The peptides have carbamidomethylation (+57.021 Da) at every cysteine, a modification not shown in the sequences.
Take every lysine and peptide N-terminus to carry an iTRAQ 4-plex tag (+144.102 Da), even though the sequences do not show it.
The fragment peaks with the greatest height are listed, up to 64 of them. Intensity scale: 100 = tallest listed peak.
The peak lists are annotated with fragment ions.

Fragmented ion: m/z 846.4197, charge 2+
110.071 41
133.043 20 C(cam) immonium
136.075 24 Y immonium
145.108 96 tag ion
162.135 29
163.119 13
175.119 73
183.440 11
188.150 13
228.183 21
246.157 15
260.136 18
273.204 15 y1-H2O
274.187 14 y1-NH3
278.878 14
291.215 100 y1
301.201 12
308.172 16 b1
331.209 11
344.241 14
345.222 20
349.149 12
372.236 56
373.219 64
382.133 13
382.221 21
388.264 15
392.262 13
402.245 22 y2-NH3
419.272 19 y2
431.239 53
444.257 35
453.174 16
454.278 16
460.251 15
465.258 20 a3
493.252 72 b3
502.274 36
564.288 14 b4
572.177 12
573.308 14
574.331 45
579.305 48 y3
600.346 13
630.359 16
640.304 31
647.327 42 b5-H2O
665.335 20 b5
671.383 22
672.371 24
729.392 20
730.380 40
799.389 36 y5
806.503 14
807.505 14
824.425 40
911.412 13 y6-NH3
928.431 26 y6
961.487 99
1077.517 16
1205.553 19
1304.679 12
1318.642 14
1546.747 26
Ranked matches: {"YGQATVEGYCQK": 0.99}
Calculated mass: 1690.8228 Da | Mass error: +1.2 ppm | Explained intensity: 35% | Cleavages seen: 9 of 11 | Protein's organism: Mus musculus

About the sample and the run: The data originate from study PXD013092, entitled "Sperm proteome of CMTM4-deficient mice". The sample is from Mus musculus. Sample details: material: sperm; itraq mix: Cmtm4 knockout and wild type. For digestion, trypsin was used. Analysis was carried out on Q Exactive.